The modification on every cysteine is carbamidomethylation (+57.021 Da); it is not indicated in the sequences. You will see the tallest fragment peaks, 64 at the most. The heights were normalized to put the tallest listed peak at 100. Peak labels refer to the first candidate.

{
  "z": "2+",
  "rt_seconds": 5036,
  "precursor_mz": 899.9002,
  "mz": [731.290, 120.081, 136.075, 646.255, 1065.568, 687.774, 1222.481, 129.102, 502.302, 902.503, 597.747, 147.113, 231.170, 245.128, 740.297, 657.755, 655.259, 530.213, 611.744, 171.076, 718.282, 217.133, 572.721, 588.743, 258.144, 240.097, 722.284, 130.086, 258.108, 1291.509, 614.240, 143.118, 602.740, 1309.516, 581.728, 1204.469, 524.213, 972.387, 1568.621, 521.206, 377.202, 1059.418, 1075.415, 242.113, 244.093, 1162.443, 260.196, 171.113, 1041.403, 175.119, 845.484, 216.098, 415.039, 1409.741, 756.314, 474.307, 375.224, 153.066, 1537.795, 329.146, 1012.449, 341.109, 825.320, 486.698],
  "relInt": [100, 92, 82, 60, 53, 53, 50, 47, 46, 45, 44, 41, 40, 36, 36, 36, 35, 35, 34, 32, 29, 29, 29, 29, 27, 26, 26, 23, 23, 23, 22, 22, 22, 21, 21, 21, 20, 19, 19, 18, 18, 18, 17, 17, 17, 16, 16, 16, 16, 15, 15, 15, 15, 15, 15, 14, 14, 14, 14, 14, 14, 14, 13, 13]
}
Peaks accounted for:
120.08 immonium F
136.08 immonium Y
217.13 a2
231.17 y2
244.09 int. ADG
245.13 b2
258.14 int. SAV
486.70 b9²⁺
521.21 b10-H2O²⁺
530.21 b10²⁺
602.74 b11-H2O²⁺
611.74 b11²⁺
646.26 b12-H2O²⁺
655.26 b12²⁺
740.30 b14-H2O²⁺
756.31 b7
972.39 b9
1041.40 b10-H2O
1059.42 b10
1204.47 b11-H2O
1222.48 b11
1291.51 b12-H2O
1309.52 b12
1568.62 b15
Rank 1: FPMADGHTDSYSTSAVL (90%)
PTMs: none
Error: -1.2 ppm
Matched intensity: 42%
Bond coverage: 7 of 16
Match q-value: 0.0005
Protein match: Liprin-alpha-1 (PPFIA1, Q13136)
Protein positions: 536-552
Specificity: one end was not made by the enzyme
Order not fixed by the main ion series: F1-P2, M3-H7, T8-D9, T13-A15, V16-L17

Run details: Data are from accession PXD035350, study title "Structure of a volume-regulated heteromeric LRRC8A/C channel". Organisms in this study: Homo sapiens and Mus musculus. Affinity-purified LRRC8A/C volume-regulated anion channel complexes from HEK293 cells (endogenous or overexpressed) were analysed by targeted mass spectrometry. Heavy-labelled reference peptides were used to determine the absolute ratio of LRRC8A to LRRC8C subunits. The protease used was trypsin. Spectra from Orbitrap Exploris 480.